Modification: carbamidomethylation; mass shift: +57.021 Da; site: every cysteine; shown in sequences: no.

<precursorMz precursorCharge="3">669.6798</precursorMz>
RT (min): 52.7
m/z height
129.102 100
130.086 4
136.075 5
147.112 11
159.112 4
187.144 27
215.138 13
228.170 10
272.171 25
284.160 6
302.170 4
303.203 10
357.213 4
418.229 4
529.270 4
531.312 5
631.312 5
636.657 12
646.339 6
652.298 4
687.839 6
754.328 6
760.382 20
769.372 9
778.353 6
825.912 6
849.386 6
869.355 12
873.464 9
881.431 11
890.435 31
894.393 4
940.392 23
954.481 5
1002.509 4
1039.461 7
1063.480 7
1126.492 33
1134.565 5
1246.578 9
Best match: VKELYKDEEINDIDGVK 50%; else VKEIYKDEEINDIDGVK 50%
The I/L forms fit the peaks equally well.
Neutral mass: 2006.018 Da
Fragment ions, taking the likeliest candidate: 129.102 is y1-H2O, 130.086 is y1-NH3, 136.075 is Y immonium, 147.112 is y1, 228.170 is b2, 303.203 is y3, 357.213 is b3, 418.229 is y4, 531.312 is y5, 636.657 is y16+++, 646.339 is y6, 687.839 is y12++, 760.382 is y7, 769.372 is y13++, 825.912 is y14++, 873.464 is y8, 881.431 is b15++, 890.435 is y15++, 954.481 is y16++, 1002.509 is y9, 1134.565 is b9, 1246.578 is y11

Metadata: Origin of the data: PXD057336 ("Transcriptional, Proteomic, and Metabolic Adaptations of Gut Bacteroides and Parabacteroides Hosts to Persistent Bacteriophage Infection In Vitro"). Protease for the digest: trypsin. Spectra were acquired by HCD fragmentation; the instrument was Orbitrap Exploris 480.